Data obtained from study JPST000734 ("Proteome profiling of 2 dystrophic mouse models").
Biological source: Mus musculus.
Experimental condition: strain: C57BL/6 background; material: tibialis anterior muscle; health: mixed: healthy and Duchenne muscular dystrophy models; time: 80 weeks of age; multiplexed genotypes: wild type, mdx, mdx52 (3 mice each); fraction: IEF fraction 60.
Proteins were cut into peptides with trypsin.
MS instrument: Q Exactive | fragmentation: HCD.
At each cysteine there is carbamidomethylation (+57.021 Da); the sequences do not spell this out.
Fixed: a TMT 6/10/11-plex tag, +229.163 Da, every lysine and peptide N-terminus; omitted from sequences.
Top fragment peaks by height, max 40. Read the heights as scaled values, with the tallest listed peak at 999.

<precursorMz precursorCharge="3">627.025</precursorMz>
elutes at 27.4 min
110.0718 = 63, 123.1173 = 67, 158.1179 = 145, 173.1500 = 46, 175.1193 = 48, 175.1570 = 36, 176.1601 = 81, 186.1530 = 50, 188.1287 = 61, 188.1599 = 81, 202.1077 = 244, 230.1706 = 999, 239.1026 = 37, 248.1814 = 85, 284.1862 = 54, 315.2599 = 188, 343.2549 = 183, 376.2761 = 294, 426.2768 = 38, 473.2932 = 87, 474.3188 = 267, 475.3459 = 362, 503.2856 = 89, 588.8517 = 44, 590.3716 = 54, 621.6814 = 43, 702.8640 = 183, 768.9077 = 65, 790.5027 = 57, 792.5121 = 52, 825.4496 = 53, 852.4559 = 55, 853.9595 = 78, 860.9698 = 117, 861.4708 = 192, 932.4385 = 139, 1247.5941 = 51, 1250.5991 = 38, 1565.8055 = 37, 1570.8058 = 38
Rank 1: ICAENDKDVK (confidence 99%)
Formula: C72[13C]12H142N17[15N]3O25S
Share of listed intensity explained: 58%
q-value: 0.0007
Neutral mass: 1878.053 Da
Explained peaks: 230.1706 cleaved tag, 475.3459 y2, 376.2761 y1, 474.3188 y4++, 315.2599 a1, 343.2549 b1, 702.8640 b8++, 932.4385 b6, 503.2856 b2, 768.9077 y9++, 590.3716 y3, 588.8517 y6++